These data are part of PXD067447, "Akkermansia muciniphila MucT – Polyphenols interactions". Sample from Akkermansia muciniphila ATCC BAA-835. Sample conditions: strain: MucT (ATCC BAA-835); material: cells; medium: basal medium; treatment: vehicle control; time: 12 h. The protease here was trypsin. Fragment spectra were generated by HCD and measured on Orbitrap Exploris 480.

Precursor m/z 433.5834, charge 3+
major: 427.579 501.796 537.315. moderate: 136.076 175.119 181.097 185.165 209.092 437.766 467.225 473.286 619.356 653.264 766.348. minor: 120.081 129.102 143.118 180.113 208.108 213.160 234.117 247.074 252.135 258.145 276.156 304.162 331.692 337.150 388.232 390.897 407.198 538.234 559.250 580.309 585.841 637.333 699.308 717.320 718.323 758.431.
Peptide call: QPAGAVRPSIFR (prob. 99%)
PTMs: none | Mass error: +2.2 ppm | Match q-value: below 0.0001 | From protein: alpha-L-fucosidase (Amuc_0392, B2UNB9)
Peak annotations: 175.119 -> y1 | 619.356 -> y5 | 388.232 -> y6++ | 437.766 -> y7++ | 473.286 -> y8++ | 501.796 -> y9++ | 537.315 -> y10++ | 585.841 -> y11++ | 390.897 -> y11+++ | 758.431 -> y6-NH3 | 208.108 -> b2-H2O | 209.092 -> b2-NH3 | 337.150 -> b4-NH3 | 331.692 -> b7-H2O++ | 427.579 -> precursor-H2O+++ | 120.081 -> F immonium
Probably mixed in: KWEDTGLYER (3+), giving 304.162 -> y2 | 467.225 -> y3 | 559.250 -> b4 | 580.309 -> y4 | 637.333 -> y5 | 717.320 -> b6